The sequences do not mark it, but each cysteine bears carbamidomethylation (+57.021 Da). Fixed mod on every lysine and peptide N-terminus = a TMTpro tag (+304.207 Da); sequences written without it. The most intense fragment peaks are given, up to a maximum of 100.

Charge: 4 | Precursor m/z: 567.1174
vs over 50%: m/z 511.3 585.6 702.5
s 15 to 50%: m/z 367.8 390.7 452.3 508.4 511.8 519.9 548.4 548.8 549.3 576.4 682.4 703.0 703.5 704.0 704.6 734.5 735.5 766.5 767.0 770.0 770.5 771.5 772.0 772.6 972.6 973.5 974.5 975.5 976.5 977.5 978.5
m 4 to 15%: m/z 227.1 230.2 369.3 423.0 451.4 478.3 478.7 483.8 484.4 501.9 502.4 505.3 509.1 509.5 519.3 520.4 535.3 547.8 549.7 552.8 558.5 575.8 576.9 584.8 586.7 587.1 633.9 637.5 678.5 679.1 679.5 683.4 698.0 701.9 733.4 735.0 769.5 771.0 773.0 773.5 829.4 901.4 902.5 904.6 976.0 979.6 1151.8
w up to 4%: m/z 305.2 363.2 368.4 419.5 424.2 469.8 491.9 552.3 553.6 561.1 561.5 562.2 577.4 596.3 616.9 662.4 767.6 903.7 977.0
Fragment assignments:
ion	m/z
y1	451.4
y2	508.4
y3	637.5
y4	734.5
y4++	367.8
y6	902.5
y8++	548.8
b2++	585.6
b4++	682.4
b6++	766.5
b6+++	511.3
b2-H2O	1151.8
y6 isotope	903.7
Peptide candidates:
1. KKPPPAPEGK 98%
Theoretical neutral mass: 2264.4363 Da | Precursor mass error: +1.9 ppm | Intensity explained: 26% | Bond coverage: 6 of 9 | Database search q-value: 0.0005 | Protein's organism: Homo sapiens | Measured neutral mass: 2264.440 Da | Order taken from the database: K1-K2, P5-A6

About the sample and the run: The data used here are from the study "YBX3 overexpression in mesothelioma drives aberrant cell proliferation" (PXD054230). The material is from Homo sapiens. The study examines changes in RNA-binding proteins in malignant pleural mesothelioma using orthogonal organic phase separation (OOPS). Interfaces (RNA-bound proteins) and inputs (total proteome) of three patient-derived mesothelioma cell lines and healthy primary control cells grown under standard conditions were TMT-multiplexed and analysed, with each deposited result covering all cell lines. OOPS (AGPC phase partition) interfaces and inputs solubilised in RapiGest, reduced, alkylated, trypsin digested, TMTpro labelled, high-pH reverse-phase fractionated; nano-LC C18 on Orbitrap Eclipse, DDA with TMT MS2/MS3. The sample: material: cultured cells; mixed conditions: mesothelioma patient-derived cell lines 7T, 8T, 13T and healthy primary control cells. For digestion, trypsin was used. Which fragmentation method? CID. Expect fragment mass errors of up to 0.5 m/z.